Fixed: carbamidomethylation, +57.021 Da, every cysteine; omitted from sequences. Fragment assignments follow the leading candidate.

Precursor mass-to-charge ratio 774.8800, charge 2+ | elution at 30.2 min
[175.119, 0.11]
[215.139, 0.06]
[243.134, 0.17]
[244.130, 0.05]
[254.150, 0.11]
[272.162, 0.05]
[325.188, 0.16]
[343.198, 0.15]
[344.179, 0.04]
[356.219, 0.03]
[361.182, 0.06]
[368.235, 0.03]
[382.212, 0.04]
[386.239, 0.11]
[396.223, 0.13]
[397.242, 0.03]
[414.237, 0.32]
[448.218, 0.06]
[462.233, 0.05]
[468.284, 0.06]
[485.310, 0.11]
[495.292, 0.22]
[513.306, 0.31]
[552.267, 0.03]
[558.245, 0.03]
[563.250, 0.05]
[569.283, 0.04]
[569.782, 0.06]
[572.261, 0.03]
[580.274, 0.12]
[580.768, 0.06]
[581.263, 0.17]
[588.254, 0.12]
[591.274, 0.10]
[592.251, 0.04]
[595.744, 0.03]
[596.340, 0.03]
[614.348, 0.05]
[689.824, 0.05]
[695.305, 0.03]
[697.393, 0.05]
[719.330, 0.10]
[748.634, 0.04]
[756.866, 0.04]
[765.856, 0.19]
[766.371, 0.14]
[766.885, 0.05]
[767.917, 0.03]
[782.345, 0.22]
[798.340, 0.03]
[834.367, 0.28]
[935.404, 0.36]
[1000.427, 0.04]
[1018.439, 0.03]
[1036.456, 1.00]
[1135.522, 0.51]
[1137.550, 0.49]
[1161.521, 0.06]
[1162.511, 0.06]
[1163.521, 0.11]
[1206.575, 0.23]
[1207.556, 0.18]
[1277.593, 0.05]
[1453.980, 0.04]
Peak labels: 175.119 = y1 +R; 361.182 = y3 +GE; 462.233 = y4 +T; 591.274 = y5 +E; 719.330 = y6 +Q; 834.367 = y7 +D; 935.404 = y8 +T; 1036.456 = y9 +T; 1135.522 = y10 +V; 1206.575 = y11 +A; 1277.593 = y12 +A; 689.824 = y13^2+ +T; 272.162 = b3 +GLT; 343.198 = b4 +A; 414.237 = b5 +A; 513.306 = b6 +V; 614.348 = b7 +T; 1018.439 = y9-H2O; 254.150 = b3-H2O; 325.188 = b4-H2O; 396.223 = b5-H2O; 495.292 = b6-H2O; 596.340 = b7-H2O; 697.393 = b8-H2O; 386.239 = a5; 485.310 = a6; 766.371 = prec-NH3^2+; 215.139 = internal LT; 244.130 = internal TAA
Interpretation: GLTAAVTTDQETGER
Posterior probability: 99%
Modifications: none | Elemental formula: C62H105N19O27 | Monoisotopic mass: 1547.7427 Da | Share of listed intensity explained: 64% | Cleavages seen: 12 of 14 | From protein: DNA replication licensing factor MCM3 (MCM3, P25205) | Organism: Homo sapiens | Order not fixed by the main ion series: G1-L2, G13-E14

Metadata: Organism of origin: Homo sapiens. The technique used to fragment the peptides was HCD.